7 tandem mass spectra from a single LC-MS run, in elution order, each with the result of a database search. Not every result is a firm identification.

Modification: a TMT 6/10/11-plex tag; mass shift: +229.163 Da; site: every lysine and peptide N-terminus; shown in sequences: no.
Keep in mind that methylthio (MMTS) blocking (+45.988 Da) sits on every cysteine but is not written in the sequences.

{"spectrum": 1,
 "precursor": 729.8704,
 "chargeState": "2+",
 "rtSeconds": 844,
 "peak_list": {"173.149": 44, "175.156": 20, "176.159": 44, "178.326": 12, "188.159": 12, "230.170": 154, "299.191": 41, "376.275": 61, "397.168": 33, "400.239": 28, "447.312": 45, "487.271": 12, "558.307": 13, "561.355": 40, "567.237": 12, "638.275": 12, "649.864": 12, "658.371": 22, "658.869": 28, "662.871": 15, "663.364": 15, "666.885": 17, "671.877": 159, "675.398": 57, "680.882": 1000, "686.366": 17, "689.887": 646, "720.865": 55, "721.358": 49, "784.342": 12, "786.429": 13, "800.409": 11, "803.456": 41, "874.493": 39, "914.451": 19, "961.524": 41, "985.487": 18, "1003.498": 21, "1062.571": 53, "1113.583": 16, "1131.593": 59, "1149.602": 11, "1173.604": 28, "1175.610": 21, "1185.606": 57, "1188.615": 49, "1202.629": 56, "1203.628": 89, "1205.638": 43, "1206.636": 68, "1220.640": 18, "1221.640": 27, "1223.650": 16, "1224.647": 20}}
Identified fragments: 230.17 [tag ion]; 376.28 [y1]; 397.17 [b1]; 400.24 [b2-H3PO4]; 447.31 [y2]; 487.27 [b3-H3PO4]; 558.31 [b4-H3PO4]; 561.36 [y3]; 567.24 [b3-H2O]; 638.28 [b4-H2O]; 658.37 [y4-NH3]; 675.40 [y4]; 680.88 [parent-H3PO4(2+)]; 686.37 [b5-H3PO4]; 720.87 [parent-H2O(2+)]; 721.36 [parent-NH3(2+)]; 784.34 [b5]; 786.43 [y5-NH3]; 800.41 [b6-H3PO4]; 803.46 [y5]; 874.49 [y6]; 914.45 [b7-H3PO4]; 961.52 [y7]; 985.49 [b8-H3PO4]; 1062.57 [y8]
First choice: S(ph)TSAQNNAK
Conf.: 99%

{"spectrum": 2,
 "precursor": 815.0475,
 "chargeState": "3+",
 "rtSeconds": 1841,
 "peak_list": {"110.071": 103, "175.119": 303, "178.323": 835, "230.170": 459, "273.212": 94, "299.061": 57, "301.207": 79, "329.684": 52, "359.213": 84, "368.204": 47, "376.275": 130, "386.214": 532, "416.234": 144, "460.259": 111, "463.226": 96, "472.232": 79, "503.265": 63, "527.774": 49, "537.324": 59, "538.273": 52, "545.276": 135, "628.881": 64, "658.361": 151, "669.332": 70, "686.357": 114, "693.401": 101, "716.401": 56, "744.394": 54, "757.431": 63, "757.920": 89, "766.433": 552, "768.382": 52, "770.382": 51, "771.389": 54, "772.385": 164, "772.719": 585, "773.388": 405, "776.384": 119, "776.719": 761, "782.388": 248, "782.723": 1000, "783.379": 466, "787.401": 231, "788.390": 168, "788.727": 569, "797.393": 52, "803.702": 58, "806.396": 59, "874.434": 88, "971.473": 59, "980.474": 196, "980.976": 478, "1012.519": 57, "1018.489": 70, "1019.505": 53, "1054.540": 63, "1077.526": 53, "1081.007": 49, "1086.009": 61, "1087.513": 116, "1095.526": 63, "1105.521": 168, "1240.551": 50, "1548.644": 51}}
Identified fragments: 175.12 [y1]; 230.17 [tag ion]; 273.21 [a1]; 301.21 [b1]; 368.20 [y3-H2O]; 386.21 [y3]; 416.23 [b2]; 527.77 [y10-H3PO4(2+)]; 545.28 [b3]; 658.36 [b4]; 773.39 [b5]; 782.39 [parent-H3PO4(3+)]; 874.43 [b6]; 980.47 [b18-H3PO4(2+)]; 1018.49 [b8]; 1054.54 [y10-H3PO4]; 1077.53 [a9]; 1087.51 [b9-H2O]; 1105.52 [b9]
First choice: ADELDTSGSVSPTSGRST(ph)PNR
Conf.: 70%
Other possibilities: ADELDTSGSVSPTS(ph)GRSTPNR (confidence 15%); ADELDTSGSVSPTSGRS(ph)TPNR (confidence 10%)
Same sequence; the site is what is uncertain.

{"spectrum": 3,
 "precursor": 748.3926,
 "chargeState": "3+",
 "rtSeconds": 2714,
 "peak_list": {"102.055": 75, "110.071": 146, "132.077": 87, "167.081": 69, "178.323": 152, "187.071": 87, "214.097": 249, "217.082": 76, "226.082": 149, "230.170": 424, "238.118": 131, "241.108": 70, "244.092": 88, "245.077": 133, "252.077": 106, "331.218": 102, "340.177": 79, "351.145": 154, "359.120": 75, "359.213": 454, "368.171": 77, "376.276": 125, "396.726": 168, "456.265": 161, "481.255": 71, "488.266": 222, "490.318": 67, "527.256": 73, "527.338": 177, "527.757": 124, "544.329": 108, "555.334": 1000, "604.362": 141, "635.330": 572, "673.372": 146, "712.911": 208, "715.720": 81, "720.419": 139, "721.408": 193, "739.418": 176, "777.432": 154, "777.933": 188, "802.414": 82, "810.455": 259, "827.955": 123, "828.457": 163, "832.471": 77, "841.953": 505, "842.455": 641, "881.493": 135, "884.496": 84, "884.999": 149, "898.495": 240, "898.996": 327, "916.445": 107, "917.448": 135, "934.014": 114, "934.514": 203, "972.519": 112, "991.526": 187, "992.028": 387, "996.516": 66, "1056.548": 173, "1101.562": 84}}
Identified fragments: 102.06 [Imm-E]; 230.17 [tag ion]; 244.09 [y2-H2O]; 245.08 [y2-NH3]; 331.22 [a1]; 359.12 [y3-H2O]; 359.21 [b1]; 456.27 [b2]; 527.34 [a3]; 544.33 [int(EGK)]; 555.33 [b3]; 673.37 [int(EGKE)]; 712.91 [b10(2+)]; 721.41 [b5-H2O]; 739.42 [b5]; 777.43 [b11(2+)]; 777.93 [b11(2+) isotope]; 810.46 [b6]; 841.95 [b12(2+)]; 842.46 [b12(2+) isotope]; 881.49 [b7]; 898.50 [b13(2+)]; 899.00 [b13(2+) isotope]; 934.01 [b14(2+)]; 934.51 [b14(2+) isotope]; 991.53 [b15(2+)]; 992.03 [b15(2+) isotope]
First choice: EPVPSAAEGKEELADEN
Conf.: 90%

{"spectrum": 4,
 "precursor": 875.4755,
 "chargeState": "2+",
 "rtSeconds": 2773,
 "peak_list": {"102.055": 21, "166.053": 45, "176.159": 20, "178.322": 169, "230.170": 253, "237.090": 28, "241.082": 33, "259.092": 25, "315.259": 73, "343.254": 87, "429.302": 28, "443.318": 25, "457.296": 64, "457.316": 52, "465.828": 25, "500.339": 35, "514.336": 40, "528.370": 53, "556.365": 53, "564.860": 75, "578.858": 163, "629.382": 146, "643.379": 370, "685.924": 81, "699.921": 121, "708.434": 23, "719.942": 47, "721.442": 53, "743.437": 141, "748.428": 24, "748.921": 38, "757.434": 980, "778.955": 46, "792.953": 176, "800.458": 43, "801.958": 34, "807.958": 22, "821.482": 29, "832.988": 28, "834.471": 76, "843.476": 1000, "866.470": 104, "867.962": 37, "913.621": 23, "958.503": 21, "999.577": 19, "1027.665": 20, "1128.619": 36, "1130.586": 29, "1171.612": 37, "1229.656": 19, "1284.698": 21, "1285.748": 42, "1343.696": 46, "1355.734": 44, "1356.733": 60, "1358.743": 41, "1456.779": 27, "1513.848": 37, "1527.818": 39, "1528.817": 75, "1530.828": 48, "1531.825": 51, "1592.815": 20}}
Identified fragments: 102.06 [Imm-E]; 166.05 [y1]; 230.17 [tag ion]; 237.09 [y2]; 241.08 [int(EE-H2O)]; 259.09 [int(EE)]; 315.26 [a1]; 343.25 [b1]; 429.30 [a2]; 457.30 [b2]; 514.34 [b5(2+)]; 528.37 [a3]; 556.37 [b3]; 578.86 [b6(2+)]; 643.38 [b7(2+)]; 699.92 [b8(2+)]; 748.43 [b9-H2O(2+)]; 748.92 [b9-NH3(2+)]; 757.43 [b9(2+)]; 792.95 [b10(2+)]; 843.48 [parent-CH4SO(2+)]; 866.47 [parent-H2O(2+)]; 913.62 [b4]; 1027.67 [b5]; 1130.59 [y8-CH4SO]; 1229.66 [y9-CH4SO]; 1285.75 [b7]; 1343.70 [y10-CH4SO]; 1513.85 [b9]
First choice: LNVKNEELDAM(ox)
Conf.: 99%

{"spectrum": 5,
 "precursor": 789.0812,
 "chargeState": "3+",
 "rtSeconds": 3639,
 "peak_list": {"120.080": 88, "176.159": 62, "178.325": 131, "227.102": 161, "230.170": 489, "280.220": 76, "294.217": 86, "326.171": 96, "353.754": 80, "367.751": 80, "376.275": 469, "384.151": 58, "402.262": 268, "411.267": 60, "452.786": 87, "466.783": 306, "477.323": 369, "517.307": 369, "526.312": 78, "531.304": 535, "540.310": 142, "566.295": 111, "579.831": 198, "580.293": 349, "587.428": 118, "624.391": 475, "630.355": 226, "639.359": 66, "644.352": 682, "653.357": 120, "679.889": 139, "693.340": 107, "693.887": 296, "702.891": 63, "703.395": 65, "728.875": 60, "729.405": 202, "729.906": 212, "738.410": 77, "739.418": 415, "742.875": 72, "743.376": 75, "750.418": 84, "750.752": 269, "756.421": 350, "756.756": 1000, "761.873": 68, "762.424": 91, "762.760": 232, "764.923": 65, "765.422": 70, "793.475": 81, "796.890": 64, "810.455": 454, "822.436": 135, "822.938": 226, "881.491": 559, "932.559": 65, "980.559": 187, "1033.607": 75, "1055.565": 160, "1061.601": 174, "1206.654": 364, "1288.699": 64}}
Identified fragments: 120.08 [Imm-F]; 230.17 [tag ion]; 294.22 [b1(2+)]; 326.17 [int(PEV)]; 367.75 [b2(2+)]; 376.28 [y1]; 402.26 [b3-H3PO4(2+)]; 466.78 [b4-H3PO4(2+)]; 477.32 [y2]; 531.30 [b5-H3PO4(2+)]; 579.83 [b6-H3PO4(2+)]; 580.29 [b5(2+)]; 587.43 [b1]; 624.39 [y3]; 644.35 [b7-H3PO4(2+)]; 693.34 [b7(2+)]; 693.89 [b8-H3PO4(2+)]; 729.41 [b9-H3PO4(2+)]; 729.91 [b9-H3PO4(2+) isotope]; 742.88 [b8(2+)]; 743.38 [b8(2+) isotope]; 764.92 [b10-H3PO4(2+)]; 765.42 [b10-H3PO4(2+) isotope]; 932.56 [b4-H3PO4]; 1061.60 [b5-H3PO4]
First choice: KFS(ph)EEPEVAANFTK picked at isotope +1
Conf.: 55%

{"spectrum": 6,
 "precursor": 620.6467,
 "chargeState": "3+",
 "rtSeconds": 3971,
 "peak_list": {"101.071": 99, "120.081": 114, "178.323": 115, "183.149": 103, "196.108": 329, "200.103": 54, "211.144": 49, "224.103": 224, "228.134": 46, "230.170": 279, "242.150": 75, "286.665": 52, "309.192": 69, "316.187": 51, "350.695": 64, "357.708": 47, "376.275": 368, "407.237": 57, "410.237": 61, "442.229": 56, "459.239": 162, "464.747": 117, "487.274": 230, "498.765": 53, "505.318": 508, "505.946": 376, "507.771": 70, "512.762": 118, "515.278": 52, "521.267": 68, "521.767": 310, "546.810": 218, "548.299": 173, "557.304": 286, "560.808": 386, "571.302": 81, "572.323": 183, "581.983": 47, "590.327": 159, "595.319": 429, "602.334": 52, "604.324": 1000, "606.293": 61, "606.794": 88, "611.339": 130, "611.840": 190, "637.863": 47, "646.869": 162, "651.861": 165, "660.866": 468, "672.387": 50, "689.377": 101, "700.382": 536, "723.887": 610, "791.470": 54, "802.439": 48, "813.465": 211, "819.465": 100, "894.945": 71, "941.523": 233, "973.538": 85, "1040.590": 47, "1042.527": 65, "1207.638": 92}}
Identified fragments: 120.08 [Imm-F]; 230.17 [tag ion]; 316.19 [y3]; 410.24 [b6(2+)]; 442.23 [y5-H3PO4]; 487.27 [b8(2+)]; 560.81 [b9(2+)]; 595.32 [b10-H2O(2+)]; 604.32 [b10(2+)]; 651.86 [b11-H2O(2+)]; 660.87 [b11(2+)]; 689.38 [b12(2+)]; 723.89 [b13-H3PO4(2+)]; 791.47 [a6]; 802.44 [b6-NH3]; 819.47 [b6]; 973.54 [b8]; 1207.64 [b10]
First choice: RTFGGAPGFSLGS(ph)PLS
Conf.: 80%

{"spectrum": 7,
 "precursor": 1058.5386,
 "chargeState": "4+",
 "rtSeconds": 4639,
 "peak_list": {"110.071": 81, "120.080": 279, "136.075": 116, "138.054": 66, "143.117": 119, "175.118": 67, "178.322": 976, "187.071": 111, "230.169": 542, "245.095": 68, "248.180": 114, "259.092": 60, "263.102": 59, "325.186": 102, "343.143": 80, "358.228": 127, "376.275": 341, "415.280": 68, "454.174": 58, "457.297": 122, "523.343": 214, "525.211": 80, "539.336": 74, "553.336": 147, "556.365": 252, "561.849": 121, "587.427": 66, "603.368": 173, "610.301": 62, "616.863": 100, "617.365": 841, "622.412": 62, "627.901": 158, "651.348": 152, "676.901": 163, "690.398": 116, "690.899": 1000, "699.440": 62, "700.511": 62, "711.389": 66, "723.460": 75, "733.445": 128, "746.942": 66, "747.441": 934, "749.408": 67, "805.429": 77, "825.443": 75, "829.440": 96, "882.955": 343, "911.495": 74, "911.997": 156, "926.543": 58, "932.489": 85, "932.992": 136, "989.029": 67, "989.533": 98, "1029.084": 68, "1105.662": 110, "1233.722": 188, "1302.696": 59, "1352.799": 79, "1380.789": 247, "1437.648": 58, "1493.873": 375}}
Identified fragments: no ion series assigned
First choice: no reliable match

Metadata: Species sampled: Mus musculus. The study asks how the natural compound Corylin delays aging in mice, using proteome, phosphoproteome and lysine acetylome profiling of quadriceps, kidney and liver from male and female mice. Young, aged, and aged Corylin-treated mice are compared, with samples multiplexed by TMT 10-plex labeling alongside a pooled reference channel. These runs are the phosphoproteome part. Tissue proteins extracted, trypsin digested, TMT 10-plex labeled and pooled; acetyl-lysine immunoaffinity enrichment, then TiO2 phosphopeptide enrichment of flow-through; 2D nanoLC-MS/MS on Dionex UltiMate 3000 with Orbitrap Fusion Lumos, MS2 quantification. Digest: trypsin. Which instrument? Orbitrap Fusion Lumos.